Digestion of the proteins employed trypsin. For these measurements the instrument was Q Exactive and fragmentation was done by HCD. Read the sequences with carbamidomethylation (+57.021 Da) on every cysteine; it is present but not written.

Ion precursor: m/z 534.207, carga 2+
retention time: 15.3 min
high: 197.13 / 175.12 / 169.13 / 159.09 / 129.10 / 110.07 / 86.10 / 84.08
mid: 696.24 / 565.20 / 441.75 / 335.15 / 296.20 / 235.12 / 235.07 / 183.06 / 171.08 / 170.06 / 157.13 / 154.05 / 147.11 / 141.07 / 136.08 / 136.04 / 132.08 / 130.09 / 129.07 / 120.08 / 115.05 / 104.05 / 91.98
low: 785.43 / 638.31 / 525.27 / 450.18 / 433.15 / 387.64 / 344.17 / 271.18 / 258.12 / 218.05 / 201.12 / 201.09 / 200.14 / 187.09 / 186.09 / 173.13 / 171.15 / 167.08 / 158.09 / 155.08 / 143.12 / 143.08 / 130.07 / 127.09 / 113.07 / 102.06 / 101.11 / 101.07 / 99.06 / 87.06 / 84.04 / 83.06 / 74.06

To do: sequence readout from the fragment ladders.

Precursor: m/z 534.207; charge: 2+; neutral mass: 1066.399 Da.

y ladder (C-terminus first), start = water + proton (19.018):
y1 175.12: +156.10 = R
y2 335.15: +160.03 = C(+57.02)
y3 450.18: +115.03 = D
y4 565.20: +115.02 = D
y5 696.24: +131.04 = M
From the last y ion up to MH+: 371.17 = a stretch of undetermined residues

b ions: N-terminus first, starting mass one proton (1.007):
b 115.05: +114.04 = perhaps N, or G + G
b 186.09: +71.04 = A

Given the precursor mass, the b ion at 186.09 and the y ion at 696.24 break bonds that are 186.08 apart: W

That gives {114.04}AWMDDCR; these steps do not settle the rest.

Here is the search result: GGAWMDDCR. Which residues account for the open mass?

The gap of 114.04 is GG, calculated 114.043.
The whole peptide comes to 1066.396 Da, against 1066.399 measured.

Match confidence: confident
Matched peaks: 175.12 [y1]; 335.15 [y2]; 450.18 [y3]; 565.20 [y4]; 696.24 [y5]; 115.05 [b2]; 186.09 [b3]; 433.15 [y3-NH3]; 87.06 [a2]; 158.09 [a3]; 104.05 [imm(M)]; 159.09 [imm(W)]